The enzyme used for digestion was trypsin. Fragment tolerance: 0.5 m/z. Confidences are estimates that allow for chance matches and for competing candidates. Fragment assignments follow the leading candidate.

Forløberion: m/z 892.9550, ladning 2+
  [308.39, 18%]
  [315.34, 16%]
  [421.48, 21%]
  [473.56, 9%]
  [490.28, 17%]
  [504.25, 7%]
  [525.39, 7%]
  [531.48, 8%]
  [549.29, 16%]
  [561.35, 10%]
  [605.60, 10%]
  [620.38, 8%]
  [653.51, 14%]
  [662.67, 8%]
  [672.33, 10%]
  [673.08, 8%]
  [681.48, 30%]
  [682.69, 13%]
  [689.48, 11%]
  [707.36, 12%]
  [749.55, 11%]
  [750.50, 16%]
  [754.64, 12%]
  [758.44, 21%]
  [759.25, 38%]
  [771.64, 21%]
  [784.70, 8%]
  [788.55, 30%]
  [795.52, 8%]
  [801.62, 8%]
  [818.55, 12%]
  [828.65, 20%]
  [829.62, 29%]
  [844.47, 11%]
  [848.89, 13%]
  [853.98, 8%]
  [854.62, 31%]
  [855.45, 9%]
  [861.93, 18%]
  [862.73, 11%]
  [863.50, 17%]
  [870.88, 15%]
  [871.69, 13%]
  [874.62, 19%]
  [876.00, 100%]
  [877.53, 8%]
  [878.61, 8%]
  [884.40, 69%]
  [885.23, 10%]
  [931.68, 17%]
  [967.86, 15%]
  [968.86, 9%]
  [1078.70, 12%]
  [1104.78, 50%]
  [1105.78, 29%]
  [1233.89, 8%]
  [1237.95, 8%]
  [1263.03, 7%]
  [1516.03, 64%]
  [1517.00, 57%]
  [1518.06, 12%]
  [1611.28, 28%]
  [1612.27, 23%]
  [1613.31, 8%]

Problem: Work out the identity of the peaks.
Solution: 549.29 = y5, 620.38 = y6 +A, 707.36 = y7 +S, 854.62 = y8 +F, 967.86 = y9 +I, 1104.78 = y10 +H, 1233.89 = y11 +E, 1516.03 = y14 +PGQ, 681.48 = b6, 818.55 = b7 +H, 931.68 = b8 +I, 1078.70 = b9 +F, 662.67 = b12 2+ +SAS, 531.48 = y5-H2O, 689.48 = y7-H2O, 801.62 = b7-NH3, 653.51 = a6, 884.40 = precursor-H2O 2+, 855.45 = y8 13C, 968.86 = y9 13C, 1105.78 = y10 13C, 1517.00 = y14 13C

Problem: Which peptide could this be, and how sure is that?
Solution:
* IRPGQEHIFSASTGER | 0.99

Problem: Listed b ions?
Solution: b6, b7, b8, b9 and b12.

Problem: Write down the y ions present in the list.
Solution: y5, y6, y7, y8, y9, y10, y11 and y14.

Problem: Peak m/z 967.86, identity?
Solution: m/z 967.86 is labelled y9, which refers to the last 9 residues (IFSASTGER), charge 1+.